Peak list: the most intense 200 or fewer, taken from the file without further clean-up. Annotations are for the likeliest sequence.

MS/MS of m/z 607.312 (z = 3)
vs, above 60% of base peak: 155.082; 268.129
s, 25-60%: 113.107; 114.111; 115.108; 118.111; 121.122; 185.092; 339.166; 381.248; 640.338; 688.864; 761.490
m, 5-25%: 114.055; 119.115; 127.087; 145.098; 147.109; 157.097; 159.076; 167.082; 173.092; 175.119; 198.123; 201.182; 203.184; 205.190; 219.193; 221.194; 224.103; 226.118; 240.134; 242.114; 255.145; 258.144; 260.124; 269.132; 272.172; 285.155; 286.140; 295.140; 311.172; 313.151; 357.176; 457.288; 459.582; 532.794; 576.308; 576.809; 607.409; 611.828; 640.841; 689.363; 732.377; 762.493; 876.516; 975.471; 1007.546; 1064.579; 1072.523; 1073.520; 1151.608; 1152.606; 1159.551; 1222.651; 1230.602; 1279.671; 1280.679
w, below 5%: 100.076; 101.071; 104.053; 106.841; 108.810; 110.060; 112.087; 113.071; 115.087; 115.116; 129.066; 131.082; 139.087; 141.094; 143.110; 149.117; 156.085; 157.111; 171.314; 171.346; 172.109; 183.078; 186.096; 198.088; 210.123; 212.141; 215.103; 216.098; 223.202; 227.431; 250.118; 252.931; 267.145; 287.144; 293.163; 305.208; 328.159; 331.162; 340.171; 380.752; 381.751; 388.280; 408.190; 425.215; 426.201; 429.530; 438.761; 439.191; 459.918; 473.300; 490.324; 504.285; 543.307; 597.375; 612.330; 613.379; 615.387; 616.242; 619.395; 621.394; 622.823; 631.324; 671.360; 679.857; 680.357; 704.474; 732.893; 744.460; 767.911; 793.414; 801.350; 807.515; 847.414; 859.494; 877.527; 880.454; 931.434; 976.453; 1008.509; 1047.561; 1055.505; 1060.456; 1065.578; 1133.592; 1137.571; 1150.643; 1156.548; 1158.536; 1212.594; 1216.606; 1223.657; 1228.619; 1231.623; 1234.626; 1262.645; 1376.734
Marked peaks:
int GA-CO 101.071
immonium M 104.053
immonium R-NH3 112.087
tag reporter 113.107
tag reporter 114.111
tag reporter 115.108
tag reporter 115.116
tag reporter 118.111
tag reporter 119.115
tag reporter 121.122
int PG-CO 127.087
int GA 129.066
int AS-CO 131.082
int AT-CO 145.098
int PG 155.082
int PG isotope 156.085
a2 157.097
int AS 159.076
b2-H2O 167.082
int AT 173.092
y1 175.119
b2 185.092
b2 isotope 186.096
int GAS-H2O 198.088
int GAS 216.098
int SPG-H2O 224.103
int PGA 226.118
int SPG 242.114
y2-NH3 255.145
a3 258.144
int TAS 260.124
b3-H2O 268.129
b3-H2O isotope 269.132
y2 272.172
b3 286.140
b3 isotope 287.144
int ASPG 313.151
int ATAS 331.162
b4-H2O 339.166
b4-H2O isotope 340.171
b4 357.176
y4^2 381.248
y4^2 isotope 381.751
b5-H2O 426.201
y5^2 438.761
int GK[iTRAQ8plex] 490.324
y6^2 504.285
y7^2 532.794
y8^2 576.308
y8^2 isotope 576.809
y9^2 611.828
y9^2 isotope 612.330
y10-H2O^2 631.324
y10^2 640.338
y10^2 isotope 640.841
y11-H2O^2 679.857
y11-H2O^2 isotope 680.357
y11^2 688.864
y11^2 isotope 689.363
y3 704.474
y12^2 732.377
y4-NH3 744.460
y4 761.490
y4 isotope 762.493
y5-NH3 859.494
y5 876.516
y5 isotope 877.527
y6 1007.546
y7-NH3 1047.561
y7 1064.579
y7 isotope 1065.578
y8-H2O 1133.592
y8 1151.608
y8 isotope 1152.606
y9 1222.651
y9 isotope 1223.657
y10-NH3 1262.645
y10 1279.671
y10 isotope 1280.679
y11 1376.734
Putative peptide: [Acetyl]-AATASPGASGMDGK[iTRAQ8plex]PR
Match probability: 99%
Competing matches: nothing close
Mods: acetylation on the N-terminus and an iTRAQ 8-plex tag on K14 | Formula: C68[13C]7H126N23[15N]O26S | Explained intensity: 78% | Cleavages seen: 14 of 15 | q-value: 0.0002 | Neutral mass: 1818.914 Da | Order taken from the database: A1-A2

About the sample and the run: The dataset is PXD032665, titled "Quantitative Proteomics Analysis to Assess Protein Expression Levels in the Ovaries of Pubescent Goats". Sample from Capra hircus. Sample conditions: strain: Anhui white goat; material: ovary; itraq mix: prepubertal and pubertal ovaries. Peptides were generated by digestion with trypsin. Spectra from Q Exactive HF.